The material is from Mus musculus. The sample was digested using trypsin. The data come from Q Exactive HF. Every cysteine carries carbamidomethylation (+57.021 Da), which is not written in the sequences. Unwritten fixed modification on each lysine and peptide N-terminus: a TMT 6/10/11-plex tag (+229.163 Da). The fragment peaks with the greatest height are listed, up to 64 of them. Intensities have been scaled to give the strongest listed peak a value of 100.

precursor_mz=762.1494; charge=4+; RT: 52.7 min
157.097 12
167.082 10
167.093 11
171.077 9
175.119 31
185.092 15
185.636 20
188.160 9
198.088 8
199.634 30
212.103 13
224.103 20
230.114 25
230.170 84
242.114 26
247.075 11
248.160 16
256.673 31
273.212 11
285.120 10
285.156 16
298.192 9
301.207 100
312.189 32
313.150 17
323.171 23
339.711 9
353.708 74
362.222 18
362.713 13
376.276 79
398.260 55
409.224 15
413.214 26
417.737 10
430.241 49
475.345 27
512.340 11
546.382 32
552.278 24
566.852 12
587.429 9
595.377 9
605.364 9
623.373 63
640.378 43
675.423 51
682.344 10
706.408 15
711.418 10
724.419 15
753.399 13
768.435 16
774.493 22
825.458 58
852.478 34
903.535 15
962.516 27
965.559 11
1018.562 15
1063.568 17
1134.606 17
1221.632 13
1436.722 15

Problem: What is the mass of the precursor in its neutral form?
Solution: That works out to 3044.568 Da: (m/z − 1.00728) × 4.

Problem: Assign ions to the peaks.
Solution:
  175.119 y(1) +R
  430.241 y(4) +PGT
  640.378 y(6) +PL
  711.418 y(7) +A
  768.435 y(8) +G
  825.458 y(9) +G
  962.516 y(10) +H
  1063.568 y(11) +T
  1134.606 y(12) +A
  1221.632 y(13) +S
  1436.722 y(16) +GSA
  301.207 b(1) +A
  398.260 b(2) +P
  623.373 b(4) +PQ
  724.419 b(5) +T
  852.478 b(6) +Q
  965.559 b(7) +L
  413.214 y(4)-NH3
  605.364 b(4)-H2O
  706.408 b(5)-H2O
  273.212 a(1)
  595.377 a(4)
  157.097 int. PS-CO
  167.082 int. PS-H2O
  185.092 int. PS
  212.103 int. QT-H2O
  224.103 int. PSG-H2O
  230.114 int. QT
  242.114 int. PSG
  313.150 int. PSGA
  323.171 int. PPQ
  552.278 int. PPQTQ
  230.170 tag ion

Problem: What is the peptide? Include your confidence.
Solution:
1) APPQTQLPSGASSGTGSASATHGGAPLPGTR	0.90

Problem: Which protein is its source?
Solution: Large proline-rich protein BAG6 (Bag6, Q9Z1R2), residues 88 to 118.

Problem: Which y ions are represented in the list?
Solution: y1, y4, y6, y7, y8, y9, y10, y11, y12, y13 and y16.

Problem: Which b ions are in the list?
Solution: b1, b2, b4, b5, b6 and b7.